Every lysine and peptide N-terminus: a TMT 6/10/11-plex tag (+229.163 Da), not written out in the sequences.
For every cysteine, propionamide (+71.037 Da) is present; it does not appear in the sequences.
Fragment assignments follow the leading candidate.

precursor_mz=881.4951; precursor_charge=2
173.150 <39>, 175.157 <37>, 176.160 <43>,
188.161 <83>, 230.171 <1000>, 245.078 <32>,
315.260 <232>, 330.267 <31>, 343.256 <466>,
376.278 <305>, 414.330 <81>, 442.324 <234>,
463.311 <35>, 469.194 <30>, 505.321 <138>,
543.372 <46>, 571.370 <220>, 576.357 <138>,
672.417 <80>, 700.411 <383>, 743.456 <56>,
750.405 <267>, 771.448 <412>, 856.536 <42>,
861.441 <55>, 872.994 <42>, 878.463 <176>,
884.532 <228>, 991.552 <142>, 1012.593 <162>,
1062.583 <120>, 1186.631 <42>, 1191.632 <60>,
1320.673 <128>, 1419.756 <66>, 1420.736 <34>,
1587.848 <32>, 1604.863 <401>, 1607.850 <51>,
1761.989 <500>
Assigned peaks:
- 376.278: y1 +K
- 505.321: y2 +E
- 576.357: y3 +A
- 750.405: y4 +C
- 878.463: y5 +Q
- 991.552: y6 +I
- 1062.583: y7 +A
- 1191.632: y8 +E
- 1320.673: y9 +E
- 343.256: b1 +L
- 442.324: b2 +V
- 571.370: b3 +E
- 700.411: b4 +E
- 771.448: b5 +A
- 884.532: b6 +I
- 1012.593: b7 +Q
- 1186.631: b8 +C
- 861.441: y5-NH3
- 315.260: a1
- 414.330: a2
- 543.372: a3
- 672.417: a4
- 743.456: a5
- 856.536: a6
- 872.994: precursor-NH3^2+
- 1761.989: precursor
- 230.171: intact tag
Call: LVEEAIQCAEK (confidence 99%)
PTMs: only the fixed ones
Chemical formula: C71[13C]8H134N16[15N]2O24S
Monoisotopic mass: 1760.9748 Da
Explained intensity: 86%
Cleavages seen: 10 of 10
Protein: Enoyl-CoA hydratase, mitochondrial (Echs1, Q8BH95)
Order not shown by the fragments: none

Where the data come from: Source organism: Mus musculus. Sample details: material: brain myelin; mixed conditions: wild type and FA2H knockout at 6, 13 and 17 months. Protein cleavage by trypsin. Mass spectrometer: LTQ Orbitrap Velos. Fragment m/z values are singly charged equivalents where a charge could be assigned, and as recorded otherwise.